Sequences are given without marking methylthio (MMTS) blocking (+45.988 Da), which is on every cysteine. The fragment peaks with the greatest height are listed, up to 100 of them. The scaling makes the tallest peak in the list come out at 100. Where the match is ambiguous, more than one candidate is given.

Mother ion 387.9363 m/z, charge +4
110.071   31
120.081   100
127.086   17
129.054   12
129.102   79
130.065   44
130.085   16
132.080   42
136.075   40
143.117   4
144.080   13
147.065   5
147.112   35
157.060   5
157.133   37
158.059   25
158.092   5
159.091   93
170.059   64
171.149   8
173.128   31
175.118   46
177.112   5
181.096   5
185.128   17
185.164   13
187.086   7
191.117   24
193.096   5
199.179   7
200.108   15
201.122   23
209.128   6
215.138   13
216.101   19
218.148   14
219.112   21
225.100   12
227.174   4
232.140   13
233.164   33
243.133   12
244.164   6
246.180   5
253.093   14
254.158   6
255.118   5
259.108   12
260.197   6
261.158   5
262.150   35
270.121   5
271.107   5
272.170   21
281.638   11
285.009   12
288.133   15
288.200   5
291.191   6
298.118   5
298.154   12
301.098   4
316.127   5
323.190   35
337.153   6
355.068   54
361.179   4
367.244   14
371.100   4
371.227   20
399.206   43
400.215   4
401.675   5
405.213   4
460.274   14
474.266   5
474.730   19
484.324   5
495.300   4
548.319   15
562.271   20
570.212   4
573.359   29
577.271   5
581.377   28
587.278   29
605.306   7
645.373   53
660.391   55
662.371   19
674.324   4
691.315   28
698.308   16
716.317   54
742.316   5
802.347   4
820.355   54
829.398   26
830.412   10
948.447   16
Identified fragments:
ion	m/z
imm(W)	159.091
y10-H2O++	716.317
y6	820.355
y1	175.118
y3	399.206
imm(Y)	136.075
y2	262.150
imm(H)	110.071
y5	691.315
y4	562.271
y7++	474.730
y7	948.447
y3++	200.108
y4++	281.638
y5-H2O++	337.153
y6-H2O++	401.675
y1-NH3	158.092
y6-H2O	802.347
Candidate: VWEWKEEYHSR, very strong
Modifications: none | Chemical formula: C72H97N19O20 | Precursor error: +0.2 ppm | Share of listed intensity explained: 27% | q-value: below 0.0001 | Measured neutral mass: 1547.716 Da | Residues whose order the peaks leave open: V1-W4

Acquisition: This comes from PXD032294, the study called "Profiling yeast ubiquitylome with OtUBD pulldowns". Organism(s): Saccharomyces cerevisiae. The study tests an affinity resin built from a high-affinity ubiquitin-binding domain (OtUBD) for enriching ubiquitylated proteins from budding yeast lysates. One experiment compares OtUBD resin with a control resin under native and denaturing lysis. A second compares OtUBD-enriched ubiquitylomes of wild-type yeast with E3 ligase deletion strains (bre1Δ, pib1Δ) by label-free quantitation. Conditions of this sample: material: whole cell lysate, affinity pulldown eluate; medium: YPD; time: mid-exponential phase. The digestion used trypsin. Source instrument: Q Exactive.